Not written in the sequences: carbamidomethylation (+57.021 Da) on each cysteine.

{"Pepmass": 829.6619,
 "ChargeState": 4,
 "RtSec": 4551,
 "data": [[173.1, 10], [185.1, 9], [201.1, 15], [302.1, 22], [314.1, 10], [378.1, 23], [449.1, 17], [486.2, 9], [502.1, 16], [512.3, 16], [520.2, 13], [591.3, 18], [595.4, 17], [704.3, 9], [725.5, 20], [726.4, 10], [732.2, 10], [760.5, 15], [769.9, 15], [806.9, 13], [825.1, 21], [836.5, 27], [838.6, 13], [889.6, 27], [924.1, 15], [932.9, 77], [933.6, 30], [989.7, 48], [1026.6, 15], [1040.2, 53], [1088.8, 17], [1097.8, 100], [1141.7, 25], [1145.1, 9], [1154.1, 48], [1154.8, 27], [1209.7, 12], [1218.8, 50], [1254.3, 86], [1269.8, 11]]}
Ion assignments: nothing assigned
Suggested sequence: unknown
Observed mass: 3314.618 Da

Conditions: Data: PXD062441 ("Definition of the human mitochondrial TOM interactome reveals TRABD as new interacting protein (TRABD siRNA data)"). Material from Homo sapiens was analysed. Sample details: strain: HEK293 Flp-In T-REx; material: whole cell lysate; medium: SILAC DMEM high glucose with 10% dialyzed FBS; time: 72 h after siRNA transfection; silac mix: TRABD siRNA versus non-targeting siRNA. The peptides come from proteins digested with trypsin. Acquired on Orbitrap Ascend with HCD. Expect fragment mass errors of up to 0.5 m/z.